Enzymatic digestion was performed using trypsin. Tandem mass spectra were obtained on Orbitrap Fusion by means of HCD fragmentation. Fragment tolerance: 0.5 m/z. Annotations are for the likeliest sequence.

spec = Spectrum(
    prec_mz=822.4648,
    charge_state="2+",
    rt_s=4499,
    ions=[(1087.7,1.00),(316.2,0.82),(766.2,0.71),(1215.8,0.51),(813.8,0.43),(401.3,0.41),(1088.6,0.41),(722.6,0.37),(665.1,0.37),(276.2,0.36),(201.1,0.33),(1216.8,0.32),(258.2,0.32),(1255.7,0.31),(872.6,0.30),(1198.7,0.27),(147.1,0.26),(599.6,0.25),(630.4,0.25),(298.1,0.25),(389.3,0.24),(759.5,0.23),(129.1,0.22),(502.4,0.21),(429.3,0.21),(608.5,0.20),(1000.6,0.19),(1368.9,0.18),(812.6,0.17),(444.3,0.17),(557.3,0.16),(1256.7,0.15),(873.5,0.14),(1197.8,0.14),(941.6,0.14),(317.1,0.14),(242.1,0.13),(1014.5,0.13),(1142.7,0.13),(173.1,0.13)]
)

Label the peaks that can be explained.
m/z 147.1: y1
m/z 276.2: y2
m/z 389.3: y3
m/z 502.4: y4
m/z 630.4: y5
m/z 759.5: y6
m/z 872.6: y7
m/z 1000.6: y8
m/z 1087.7: y9
m/z 1215.8: y10
m/z 608.5: y10++
m/z 665.1: y11++
m/z 722.6: y12++
m/z 766.2: y13++
m/z 201.1: b2
m/z 316.2: b3
m/z 429.3: b4
m/z 557.3: b5
m/z 1014.5: b9
m/z 1142.7: b10
m/z 1255.7: b11
m/z 1368.9: b12
m/z 129.1: y1-H2O
m/z 258.2: y2-H2O
m/z 1197.8: y10-H2O
m/z 1198.7: y10-NH3
m/z 599.6: y10-H2O++
m/z 298.1: b3-H2O
m/z 173.1: a2
m/z 401.3: a4
m/z 813.8: precursor-H2O++
m/z 873.5: y7 iso1
m/z 1088.6: y9 iso1
m/z 1216.8: y10 iso1
m/z 1256.7: b11 iso1

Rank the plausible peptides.
1. ISDIQSQLEKLIEK | firm

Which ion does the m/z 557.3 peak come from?
The m/z 557.3 peak is b5, meaning the first 5 residues (ISDIQ), charge 1+.

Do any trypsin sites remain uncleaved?
The count is 1, after K10.

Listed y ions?
y1, y2, y3, y4, y5, y6, y7, y8, y9, y10, y11, y12 and y13.

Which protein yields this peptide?
ATP-dependent RNA helicase DDX18 (DDX18, Q9NVP1), residues 558 to 571.